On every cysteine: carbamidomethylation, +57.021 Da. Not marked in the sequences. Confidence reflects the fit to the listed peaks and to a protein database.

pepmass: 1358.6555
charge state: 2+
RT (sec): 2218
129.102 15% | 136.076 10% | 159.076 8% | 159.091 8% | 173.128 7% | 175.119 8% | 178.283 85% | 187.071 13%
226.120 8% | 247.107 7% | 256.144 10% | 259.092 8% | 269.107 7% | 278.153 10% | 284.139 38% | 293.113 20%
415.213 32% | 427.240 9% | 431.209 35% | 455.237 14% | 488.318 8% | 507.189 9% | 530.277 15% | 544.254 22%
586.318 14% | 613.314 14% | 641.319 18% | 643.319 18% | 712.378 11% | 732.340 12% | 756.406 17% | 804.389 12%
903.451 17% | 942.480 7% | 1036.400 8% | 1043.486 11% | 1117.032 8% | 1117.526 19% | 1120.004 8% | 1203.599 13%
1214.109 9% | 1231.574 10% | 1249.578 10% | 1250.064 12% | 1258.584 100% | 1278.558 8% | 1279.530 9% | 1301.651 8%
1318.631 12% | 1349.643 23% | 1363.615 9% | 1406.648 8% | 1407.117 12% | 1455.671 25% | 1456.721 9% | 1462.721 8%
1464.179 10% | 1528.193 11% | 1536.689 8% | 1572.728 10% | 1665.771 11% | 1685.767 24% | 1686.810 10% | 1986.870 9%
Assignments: y2 at 278.153, y3 at 415.213, y4 at 544.254, y5 at 643.319, y6 at 756.406, y7 at 942.480, y9 at 1203.599, y10 at 1318.631, y11 at 1455.671, y13 at 1685.767, y16 at 1986.870, y17 2+ at 1043.486, y18 2+ at 1117.032, y20 2+ at 1258.584, y1-H2O at 129.102, y20-H2O 2+ at 1249.578, y20-NH3 2+ at 1250.064, b5-H2O at 613.314, b6-H2O at 712.378, a2 at 173.128, precursor-H2O 2+ at 1349.643, internal-PW-CO at 256.144, internal-HM at 269.107, internal-PW at 284.139, internal-PWF at 431.209, internal-PWFV at 530.277, immonium W at 159.091, y18 2+ M+1 at 1117.526
Leading candidate: SIPWFVSDVTEHDFNWIVEHMK
Match confidence: probable
Close rivals: none found
Elemental formula: C127H178N30O35S
Explained intensity: 54%
Backbone bonds with an ion: 14 of 21
Precursor neutral mass: 2715.296 Da
Order not shown by the fragments: S1-I2, P3-W4, S7-V9, T10-E11, F14-N15, M21-K22

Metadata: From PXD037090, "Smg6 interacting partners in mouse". The sample comes from Mus musculus. Experimental condition: material: chromatoid body from testis; genotype: control (Smg6 floxed, Ngn3-Cre negative); extract: DDX4 immunoprecipitation (chromatoid body isolation). Enzyme used for proteolysis: trypsin. The mass spectrometer used was LTQ Orbitrap Elite, with HCD as the fragmentation method.